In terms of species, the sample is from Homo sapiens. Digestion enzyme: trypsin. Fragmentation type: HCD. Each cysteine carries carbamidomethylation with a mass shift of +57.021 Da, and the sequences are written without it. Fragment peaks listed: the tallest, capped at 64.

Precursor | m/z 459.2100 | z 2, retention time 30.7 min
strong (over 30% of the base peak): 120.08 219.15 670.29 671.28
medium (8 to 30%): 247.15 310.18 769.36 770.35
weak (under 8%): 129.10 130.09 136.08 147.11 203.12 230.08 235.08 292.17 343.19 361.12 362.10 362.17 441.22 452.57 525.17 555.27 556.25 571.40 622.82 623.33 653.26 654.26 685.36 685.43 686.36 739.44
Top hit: FVDN(deam)MYK
Posterior probability: 99%
PTMs: deamidation on N4 | Calculated monoisotopic mass: 916.4001 Da | Error: +5.9 ppm | Explained intensity: 79% | Bonds covered: 6 of 6 | Protein: G-patch domain and KOW motifs-containing protein (GPKOW, Q92917) | Position in protein: 366-372 | Measured neutral mass: 916.405 Da | Residues whose order the peaks leave open: none
Labelled peaks: 219.15 (a2); 671.28 (y5); 120.08 (imm. F); 770.35 (y6); 247.15 (b2); 310.18 (y2); 441.22 (y3); 556.25 (y4); 147.11 (y1); 129.10 (y1-H2O); 362.10 (internal-DN(deam)M); 653.26 (y5-H2O); 130.09 (y1-NH3); 362.17 (b3); 654.26 (y5-NH3); 292.17 (y2-H2O); 136.08 (imm. Y); 525.17 (internal-DN(deam)MY)